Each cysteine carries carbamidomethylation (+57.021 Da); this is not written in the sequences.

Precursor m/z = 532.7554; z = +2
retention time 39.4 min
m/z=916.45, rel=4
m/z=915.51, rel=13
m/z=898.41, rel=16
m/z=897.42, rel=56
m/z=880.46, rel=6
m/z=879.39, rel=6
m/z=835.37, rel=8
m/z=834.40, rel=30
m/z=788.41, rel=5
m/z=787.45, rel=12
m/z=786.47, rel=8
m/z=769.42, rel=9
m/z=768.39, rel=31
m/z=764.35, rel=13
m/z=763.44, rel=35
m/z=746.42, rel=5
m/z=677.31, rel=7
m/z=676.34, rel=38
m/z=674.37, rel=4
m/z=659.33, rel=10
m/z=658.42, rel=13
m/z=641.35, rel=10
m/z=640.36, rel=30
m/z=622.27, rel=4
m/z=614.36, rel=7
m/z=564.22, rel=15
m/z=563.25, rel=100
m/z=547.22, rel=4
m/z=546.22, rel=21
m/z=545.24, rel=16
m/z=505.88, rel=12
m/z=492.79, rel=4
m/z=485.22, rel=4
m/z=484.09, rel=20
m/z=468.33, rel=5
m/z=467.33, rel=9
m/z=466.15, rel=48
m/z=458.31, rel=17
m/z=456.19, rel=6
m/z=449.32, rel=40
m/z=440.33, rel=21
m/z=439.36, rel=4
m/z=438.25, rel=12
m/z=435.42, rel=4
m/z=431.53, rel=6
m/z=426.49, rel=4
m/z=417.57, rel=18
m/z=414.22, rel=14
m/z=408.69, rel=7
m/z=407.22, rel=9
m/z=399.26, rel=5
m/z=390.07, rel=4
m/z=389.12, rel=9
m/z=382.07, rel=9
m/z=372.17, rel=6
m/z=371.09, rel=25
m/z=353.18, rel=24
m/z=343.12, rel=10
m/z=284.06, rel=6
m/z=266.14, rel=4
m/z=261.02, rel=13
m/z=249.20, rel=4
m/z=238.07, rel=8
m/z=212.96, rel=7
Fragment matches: b3-H2O (284.06) | b4-H2O (371.09) | b4-H2O isotope (372.17) | b4 (389.12) | y3 (407.22) | b8^2 (458.31) | y4-H2O (545.24) | y4-NH3 (546.22) | y4-NH3 isotope (547.22) | y4 (563.25) | y4 isotope (564.22) | b6-H2O (640.36) | b6 (658.42) | y5 (676.34) | y5 isotope (677.31) | y6-NH3 (746.42) | y6 (763.44) | y6 isotope (764.35) | b7-H2O (768.39) | b7 (786.47) | y7 (834.40) | y7 isotope (835.37) | b8-H2O (897.42) | b8 (915.51) | b8 isotope (916.45)
Call: ETASLRQEM
Chance of being right: 0.99
Modified residues: none | Molecular formula: C42H73N13O17S | Calculated monoisotopic mass: 1063.4968 Da | Precursor error: -0.5 ppm | Share of listed intensity explained: 55% | Bond coverage: 7 of 8 | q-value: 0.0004 | From protein: Apolipoprotein A-I (APOA1, P15497) | Position in protein: 101-109 | Species: Bos taurus | Measured neutral mass: 1063.496 Da | Order taken from the database: E1-T2

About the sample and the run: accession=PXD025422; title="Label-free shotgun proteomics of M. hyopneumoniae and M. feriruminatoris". Species listed for the study: Mesomycoplasma hyopneumoniae 232 and Mycoplasma feriruminatoris. The sample: strain: 232; material: cells; medium: Hayflick medium without glucose with 0.5% sodium pyruvate; time: 48 h growth. Digestion: trypsin. Recorded with CID fragmentation (instrument: LTQ Orbitrap Velos). Fragment masses are of low resolution, good to about 0.5 m/z.